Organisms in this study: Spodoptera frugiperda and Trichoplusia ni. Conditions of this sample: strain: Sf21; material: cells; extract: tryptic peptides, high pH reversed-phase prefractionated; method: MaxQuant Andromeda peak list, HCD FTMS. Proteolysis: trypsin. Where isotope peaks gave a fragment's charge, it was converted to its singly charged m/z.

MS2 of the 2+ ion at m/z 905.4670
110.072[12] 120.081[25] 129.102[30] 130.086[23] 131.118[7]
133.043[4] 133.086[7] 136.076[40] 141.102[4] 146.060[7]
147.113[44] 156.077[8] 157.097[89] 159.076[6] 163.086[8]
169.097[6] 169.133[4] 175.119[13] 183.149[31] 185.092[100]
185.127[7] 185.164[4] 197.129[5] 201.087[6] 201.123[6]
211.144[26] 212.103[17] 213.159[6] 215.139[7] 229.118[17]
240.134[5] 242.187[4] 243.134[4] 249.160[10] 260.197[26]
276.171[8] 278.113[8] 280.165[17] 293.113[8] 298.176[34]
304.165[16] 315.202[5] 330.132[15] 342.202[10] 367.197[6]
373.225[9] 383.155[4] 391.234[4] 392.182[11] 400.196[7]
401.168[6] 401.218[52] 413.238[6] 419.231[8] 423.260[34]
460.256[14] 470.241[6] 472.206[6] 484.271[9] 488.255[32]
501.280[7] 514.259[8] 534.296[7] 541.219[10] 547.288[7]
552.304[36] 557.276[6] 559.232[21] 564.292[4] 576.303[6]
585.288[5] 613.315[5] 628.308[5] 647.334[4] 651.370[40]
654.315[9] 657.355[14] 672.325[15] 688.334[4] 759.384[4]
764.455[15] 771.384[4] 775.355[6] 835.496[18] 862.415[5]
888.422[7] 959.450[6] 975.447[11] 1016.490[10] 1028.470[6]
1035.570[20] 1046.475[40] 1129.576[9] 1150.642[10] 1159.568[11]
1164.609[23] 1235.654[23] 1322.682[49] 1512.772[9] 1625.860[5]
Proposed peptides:
- SPLW[+3.9949]SAEEAAIVEYLK [high]
PTMs: oxidation to kynurenine on W4
Molecular formula: C83H128N18O27
Monoisotopic mass: 1808.9196 Da
Precursor neutral mass: 1808.919 Da
Order not fixed by the main ion series: S1-P2, E8-A9
Peak annotations:
* 129.102 = y(1)-H2O+
* 130.086 = y(1)-NH3+
* 136.076 = immonium Y
* 147.113 = y(1)+
* 157.097 = a(2)+
* 159.076 = int. SA
* 183.149 = int. PL-CO
* 185.092 = b(2)+
* 185.127 = int. AI
* 185.164 = int. IV-CO
* 201.087 = int. AE
* 201.123 = int. VE-CO
* 211.144 = int. PL
* 213.159 = int. IV
* 229.118 = int. VE
* 242.187 = y(2)-H2O+
* 260.197 = y(2)+
* 276.171 = int. LW[+3.9949]-CO
* 278.113 = int. W[+3.9949]S
* 280.165 = b(3)-H2O+
* 293.113 = int. EY
* 298.176 = b(3)+
* 304.165 = int. LW[+3.9949]
* 330.132 = int. AEE
* 342.202 = int. IVE
* 392.182 = int. VEY
* 401.168 = int. AEEA
* 401.218 = int. PLW[+3.9949]
* 413.238 = int. AIVE
* 423.260 = y(3)+
* 460.256 = a(4)+
* 470.241 = b(4)-H2O+
* 488.255 = b(4)+
* 534.296 = y(4)-H2O+
* 552.304 = y(4)+
* 557.276 = b(5)-H2O+
* 628.308 = b(6)-H2O+
* 651.370 = y(5)+
* 688.334 = int. PLW[+3.9949]SAE
* 764.455 = y(6)+
* 775.355 = b(7)+
* 835.496 = y(7)+
* 975.447 = b(9)+
* 1028.470 = b(10)-H2O+
* 1035.570 = y(9)+
* 1046.475 = b(10)+
* 1159.568 = b(11)+
* 1164.609 = y(10)+
* 1235.654 = y(11)+
* 1322.682 = y(12)+
* 1512.772 = y(13)+
* 1625.860 = y(14)+